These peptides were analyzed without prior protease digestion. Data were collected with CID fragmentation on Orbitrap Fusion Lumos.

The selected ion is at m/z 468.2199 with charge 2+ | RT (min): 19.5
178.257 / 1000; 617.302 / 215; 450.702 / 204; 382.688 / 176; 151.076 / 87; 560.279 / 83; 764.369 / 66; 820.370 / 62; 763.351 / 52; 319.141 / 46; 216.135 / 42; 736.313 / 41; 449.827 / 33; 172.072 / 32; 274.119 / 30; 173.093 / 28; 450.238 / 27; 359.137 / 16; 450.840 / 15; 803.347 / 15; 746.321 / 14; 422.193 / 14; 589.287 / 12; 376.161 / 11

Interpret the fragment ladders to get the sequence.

For precursor m/z 468.2199 and charge 2+: neutral mass 934.425 Da.

y ladder, read from the C-terminal end, beginning with water plus a proton (19.018):
y2 173.093: +154.075 = a gap that may be G + P (this step gives no order)
y ion 560.279: +387.186 = a stretch that the mass alone does not identify
y ion 617.302: +57.023 = G
y ion 764.369: +147.067 = F
MH+ minus the last y ion: 171.06 = a gap that may be G + N (this step gives no order)

Stepping through the b ions from the N-terminus, beginning from a proton (1.007):
b2 172.072: +171.065 = a gap that may be G + N (this step gives no order)
b3 319.141: +147.069 = F
b4 376.161: +57.020 = G
b6 589.287: +213.126 = a gap that may be G + R, or N + V (this step gives no order)
b8 763.351: +174.064 = a gap that may be A + C, or S + S (this step gives no order)
b9 820.370: +57.019 = G
Step from the last b ion to MH+ less water: 97.05 = P

That gives {171.065}FG{213.126}{174.064}GP; these steps do not settle the rest.

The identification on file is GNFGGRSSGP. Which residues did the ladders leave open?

171.065: GN, 171.064 by calculation
213.126: GR, 213.123 by calculation
174.064: SS, 174.064 by calculation
Total: 934.426 Da calculated, 934.425 Da from the precursor.

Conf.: firm
Fragment matches:
b(2): 172.072
y(2): 173.093
b(3): 319.141
b(4)-17: 359.137
b(4): 376.161
y(8)^2: 382.688
y(6): 560.279
b(6): 589.287
y(7): 617.302
b(8)-17: 746.321
b(8): 763.351
y(8): 764.369
b(9)-17: 803.347
b(9): 820.370